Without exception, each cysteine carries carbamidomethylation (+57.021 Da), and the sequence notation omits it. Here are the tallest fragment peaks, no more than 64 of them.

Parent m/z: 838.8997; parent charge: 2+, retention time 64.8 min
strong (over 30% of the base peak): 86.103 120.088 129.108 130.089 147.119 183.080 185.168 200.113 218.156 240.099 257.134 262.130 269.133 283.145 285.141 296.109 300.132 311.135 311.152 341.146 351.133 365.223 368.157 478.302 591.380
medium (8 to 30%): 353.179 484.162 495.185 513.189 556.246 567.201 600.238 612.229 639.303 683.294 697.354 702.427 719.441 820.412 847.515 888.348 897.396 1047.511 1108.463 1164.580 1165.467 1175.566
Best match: [Gln->pyro-Glu]-QAQSDSTEQQLIFAK
How sure: near certain, 99%
Modifications: cyclisation to pyroglutamate on the N-terminus
Formula: C72H113N19O27
Precursor error: -12.2 ppm
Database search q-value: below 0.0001
Ions assigned: 183.080 = b2; 365.223 = y3; 478.302 = y4; 311.135 = b3; 130.089 = y1-NH3; 218.156 = y2; 283.145 = a3; 591.380 = y5; 600.238 = b6; 513.189 = b5; 495.185 = b5-H2O; 1164.580 = y10; 719.441 = y6; 702.427 = y6-NH3; 847.515 = y7

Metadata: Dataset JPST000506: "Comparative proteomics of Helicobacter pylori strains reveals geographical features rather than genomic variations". Recorded for this sample: organism: Helicobacter pylori. enzyme=trypsin.